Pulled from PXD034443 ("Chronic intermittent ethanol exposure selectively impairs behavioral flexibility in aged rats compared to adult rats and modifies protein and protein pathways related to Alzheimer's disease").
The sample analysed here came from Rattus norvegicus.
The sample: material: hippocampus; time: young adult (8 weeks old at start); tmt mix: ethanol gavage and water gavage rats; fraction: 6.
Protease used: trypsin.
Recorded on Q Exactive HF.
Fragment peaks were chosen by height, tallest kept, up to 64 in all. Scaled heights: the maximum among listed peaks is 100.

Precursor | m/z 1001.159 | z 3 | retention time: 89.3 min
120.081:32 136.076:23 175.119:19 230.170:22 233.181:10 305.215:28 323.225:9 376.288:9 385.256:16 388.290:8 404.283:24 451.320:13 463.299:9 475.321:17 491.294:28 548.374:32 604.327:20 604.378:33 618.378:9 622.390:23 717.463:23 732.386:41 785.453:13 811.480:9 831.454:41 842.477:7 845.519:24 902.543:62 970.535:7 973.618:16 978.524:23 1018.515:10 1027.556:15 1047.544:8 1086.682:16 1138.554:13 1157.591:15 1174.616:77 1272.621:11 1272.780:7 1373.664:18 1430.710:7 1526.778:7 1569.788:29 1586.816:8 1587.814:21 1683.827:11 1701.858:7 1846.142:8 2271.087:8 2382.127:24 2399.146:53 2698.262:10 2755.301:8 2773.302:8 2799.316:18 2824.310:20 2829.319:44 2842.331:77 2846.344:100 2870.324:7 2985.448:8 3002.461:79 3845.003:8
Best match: [TMTpro]-PSDQVFC[Carbamidomethyl]YNPVTDC[Carbamidomethyl]WSTVRPLR, highly likely
Elemental formula: C126[13C]7H202N34[15N]2O39S2 | Theoretical neutral mass: 3000.4547 Da | Share of listed intensity explained: 31% | Cleavages seen: 9 of 21 | Organism: Rattus norvegicus | Residues the ladder does not order: P1-D3, Y8-N9, P10-D13, C14-R19, P20-L21
Peak identities:
175.119 → y1
385.256 → y3
1174.616 → y9
1586.816 → y13
604.327 → b3
732.386 → b4
831.454 → b5
978.524 → b6
1138.554 → b7
811.480 → y7-17
1157.591 → y9-17
1272.621 → y10-17
1373.664 → y11-17
1569.788 → y13-17
1683.827 → y14-17
120.081 → Imm-F
136.076 → Imm-Y
305.215 → intact tag